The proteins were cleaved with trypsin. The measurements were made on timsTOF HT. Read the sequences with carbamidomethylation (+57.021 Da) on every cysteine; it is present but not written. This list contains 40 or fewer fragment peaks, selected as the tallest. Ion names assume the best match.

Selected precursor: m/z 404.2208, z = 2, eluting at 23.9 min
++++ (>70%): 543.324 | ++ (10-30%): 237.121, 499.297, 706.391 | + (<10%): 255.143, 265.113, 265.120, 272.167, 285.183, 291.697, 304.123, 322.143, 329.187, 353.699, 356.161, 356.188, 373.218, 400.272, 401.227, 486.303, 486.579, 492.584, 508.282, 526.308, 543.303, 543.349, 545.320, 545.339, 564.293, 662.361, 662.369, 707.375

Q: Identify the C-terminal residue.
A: The residue is arginine (R).

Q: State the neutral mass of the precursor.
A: It comes to 806.427 Da, via (m/z − 1.00728) × 2.

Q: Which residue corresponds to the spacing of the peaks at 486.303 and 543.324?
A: It works out to 57.021, which fits glycine (G) (residue mass 57.021).

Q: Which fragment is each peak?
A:
mz,ion
272.167,y_2 +PR
373.218,y_3 +T
486.303,y_4 +I
543.324,y_5 +G
706.391,y_6 +Y
353.699,y_6++
265.120,b_2 +TY
322.143,b_3 +G
255.143,y_2-NH3
356.188,y_3-NH3
526.308,y_5-NH3
304.123,b_3-H2O
237.121,a_2

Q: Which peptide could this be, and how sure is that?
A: TYGITPR
Estimated probability: 99%

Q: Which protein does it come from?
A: Acetate--CoA ligase [ADP-forming] II subunit alpha (NEF87_004163, A0ABY6HWH2), residues 49 to 55.

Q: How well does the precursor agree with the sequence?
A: The error is -2.0 ppm, given a calculated m/z of 404.2216.